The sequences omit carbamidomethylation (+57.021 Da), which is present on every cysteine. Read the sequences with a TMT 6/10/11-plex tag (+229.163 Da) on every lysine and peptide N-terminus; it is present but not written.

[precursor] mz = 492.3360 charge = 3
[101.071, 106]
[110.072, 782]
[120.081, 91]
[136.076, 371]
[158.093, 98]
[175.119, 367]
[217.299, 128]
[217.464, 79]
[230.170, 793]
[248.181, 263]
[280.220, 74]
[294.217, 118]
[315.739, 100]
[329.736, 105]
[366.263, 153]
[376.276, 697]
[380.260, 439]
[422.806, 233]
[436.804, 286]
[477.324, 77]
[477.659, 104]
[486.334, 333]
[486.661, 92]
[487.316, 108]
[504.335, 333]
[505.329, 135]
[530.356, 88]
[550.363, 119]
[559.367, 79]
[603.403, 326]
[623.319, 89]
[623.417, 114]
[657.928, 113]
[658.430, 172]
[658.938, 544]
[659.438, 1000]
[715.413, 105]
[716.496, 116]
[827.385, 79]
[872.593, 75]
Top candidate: KATIVQK (almost certain)
Mods: only the fixed ones
Chemical formula: C59[13C]12H126N13[15N]3O16
Mass error: +0.7 ppm
Backbone bonds with an ion: 6 of 6
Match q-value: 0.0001
Protein: Ribosomal protein S6 kinase (Rps6ka5, D3ZY17)
Residues: 113-119
Species: Rattus norvegicus
Order taken from the database: none
Explained peaks: imm. Q at 101.071; cleaved tag at 230.170; b1^2 at 294.217; b2^2 at 329.736; y1 at 376.276; b3^2 at 380.260; b4^2 at 436.804; b5-H2O^2 at 477.324; b5^2 at 486.334; p-NH3^3 at 486.661; y2 at 504.335; b6^2 at 550.363; y3 at 603.403; y4 at 716.496; b4 at 872.593

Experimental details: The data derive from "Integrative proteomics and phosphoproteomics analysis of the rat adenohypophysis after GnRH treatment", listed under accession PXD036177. Sample from Rattus norvegicus. The digestion used trypsin. Instrument = Q Exactive HF; fragmentation = HCD.